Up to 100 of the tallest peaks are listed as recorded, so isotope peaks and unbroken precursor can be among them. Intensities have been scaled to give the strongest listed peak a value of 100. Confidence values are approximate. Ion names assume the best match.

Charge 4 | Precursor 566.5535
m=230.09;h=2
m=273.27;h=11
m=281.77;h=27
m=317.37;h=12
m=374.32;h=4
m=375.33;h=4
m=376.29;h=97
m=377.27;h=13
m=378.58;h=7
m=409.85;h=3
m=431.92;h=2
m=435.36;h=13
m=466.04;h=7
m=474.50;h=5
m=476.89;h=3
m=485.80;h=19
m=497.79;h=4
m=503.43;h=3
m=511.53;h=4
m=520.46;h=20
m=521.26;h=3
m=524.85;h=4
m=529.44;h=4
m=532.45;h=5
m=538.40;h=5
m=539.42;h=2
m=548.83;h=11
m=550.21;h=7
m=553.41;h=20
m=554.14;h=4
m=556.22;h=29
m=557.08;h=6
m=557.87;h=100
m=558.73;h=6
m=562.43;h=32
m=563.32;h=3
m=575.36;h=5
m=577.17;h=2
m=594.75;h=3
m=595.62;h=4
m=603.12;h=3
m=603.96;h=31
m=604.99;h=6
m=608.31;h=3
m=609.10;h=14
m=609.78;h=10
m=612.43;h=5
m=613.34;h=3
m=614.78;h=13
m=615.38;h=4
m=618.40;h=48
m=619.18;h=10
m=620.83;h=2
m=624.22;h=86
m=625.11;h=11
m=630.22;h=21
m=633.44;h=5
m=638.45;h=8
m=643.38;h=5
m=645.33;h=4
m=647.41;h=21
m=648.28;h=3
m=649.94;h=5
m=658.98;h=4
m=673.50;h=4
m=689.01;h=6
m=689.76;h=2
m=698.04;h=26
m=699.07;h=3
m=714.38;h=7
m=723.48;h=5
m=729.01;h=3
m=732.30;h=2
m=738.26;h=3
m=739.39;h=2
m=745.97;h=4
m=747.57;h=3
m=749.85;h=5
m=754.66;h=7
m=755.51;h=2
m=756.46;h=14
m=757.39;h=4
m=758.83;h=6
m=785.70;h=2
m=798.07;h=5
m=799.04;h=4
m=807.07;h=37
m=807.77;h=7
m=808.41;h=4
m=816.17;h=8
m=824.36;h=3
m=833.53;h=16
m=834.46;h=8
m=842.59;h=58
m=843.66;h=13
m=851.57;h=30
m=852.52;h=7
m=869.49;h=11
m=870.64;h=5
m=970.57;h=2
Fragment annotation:
mz,ion
376.29,y1 +K(+229.16)
562.43,y2 +W
281.77,y2++
633.44,y3 +A
317.37,y3++
747.57,y4 +N
603.96,y9++
647.41,y10++ +S
698.04,y11++ +T
643.38,b5
756.46,b6 +L
869.49,b7 +L
435.36,b7++
970.57,b8 +T
557.87,b10++ +SG
816.17,b15++
851.57,b16++ +A
520.46,b9-H2O++
548.83,b10-H2O++
807.07,b15-H2O++
842.59,b16-H2O++
377.27,y1 isotope
563.32,y2 isotope
757.39,b6 isotope
870.64,b7 isotope
Likeliest peptide: INTQWLLTSGTTEANAWK(+229.16)
Reliability: 99%
PTMs: a TMT 6/10/11-plex tag on K18
Formula: C99[13C]4H160N25[15N]O31
Calculated mass: 2262.1847 Da
Precursor mass error: +0.1 ppm
Matched intensity: 50%
Cleavages seen: 10 of 17
Protein's organism: Streptomyces avidinii
Residues the ladder does not order: I1-W5, T11-A14

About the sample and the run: The sample derives from Homo sapiens. On-bead tryptic digestion of proximity-labeled proteins, TMT 11-plex labeling, high-pH reversed-phase fractionation into eight fractions; nanoLC C18 50 cm, Orbitrap Fusion with multinotch SPS-MS3 quantitation. Protein cleavage by trypsin. Fragmentation: CID; instrument: Orbitrap Fusion. Fragment masses are of low resolution, good to about 0.5 m/z.